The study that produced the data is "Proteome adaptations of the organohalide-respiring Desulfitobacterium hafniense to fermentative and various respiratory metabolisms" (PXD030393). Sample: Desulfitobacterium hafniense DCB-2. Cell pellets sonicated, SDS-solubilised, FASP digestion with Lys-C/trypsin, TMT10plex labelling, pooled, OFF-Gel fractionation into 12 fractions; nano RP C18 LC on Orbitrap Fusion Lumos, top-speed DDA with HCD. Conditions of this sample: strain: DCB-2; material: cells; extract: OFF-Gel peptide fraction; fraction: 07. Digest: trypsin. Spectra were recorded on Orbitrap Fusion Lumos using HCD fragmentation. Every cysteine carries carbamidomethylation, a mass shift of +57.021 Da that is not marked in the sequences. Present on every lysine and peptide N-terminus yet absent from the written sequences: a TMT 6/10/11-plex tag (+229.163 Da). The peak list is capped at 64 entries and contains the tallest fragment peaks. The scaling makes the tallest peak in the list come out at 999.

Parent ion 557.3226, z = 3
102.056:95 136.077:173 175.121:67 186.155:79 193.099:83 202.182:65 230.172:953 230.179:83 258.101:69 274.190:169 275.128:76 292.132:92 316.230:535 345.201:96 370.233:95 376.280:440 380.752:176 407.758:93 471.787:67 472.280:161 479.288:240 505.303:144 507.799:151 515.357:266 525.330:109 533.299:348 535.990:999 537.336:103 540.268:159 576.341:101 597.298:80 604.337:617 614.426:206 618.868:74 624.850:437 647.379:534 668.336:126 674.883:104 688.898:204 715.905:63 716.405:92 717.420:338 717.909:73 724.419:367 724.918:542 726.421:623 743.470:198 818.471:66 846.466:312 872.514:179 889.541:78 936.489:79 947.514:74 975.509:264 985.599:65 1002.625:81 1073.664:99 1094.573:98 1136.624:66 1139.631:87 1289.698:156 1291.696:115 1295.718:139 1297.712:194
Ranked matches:
1. M[Oxidation]GYALEEVRK, 99%
Modifications: oxidation on M1
Calculated mass: 1668.9275 Da
Mass error: +11.1 ppm
Bond coverage: 8 of 9
Species: Desulfitobacterium hafniense
Measured neutral mass: 1668.946 Da
Order taken from the database: V8-R9
Peak identities: precursor-CH4SO+++ 535.990; cleaved tag 230.172; b4-CH4SO 604.337; y3++ 316.230; y9++ 647.379; y1 376.280; b3-CH4SO 533.299; b5-CH4SO 717.420; b6-CH4SO 846.466; y2-NH3 515.357; b7-CH4SO 975.509; y3-NH3 614.426; y4-NH3 743.470; y5-NH3 872.514; y4++ 380.752; Imm-Y 136.077; b4 668.336; y7++ 537.336; y7 1073.664; b2-CH4SO 370.233; Imm-E 102.056; int. GYA 292.132; y6 1002.625; b3 597.298; y5 889.541; y8++ 618.868; y6-NH3 985.599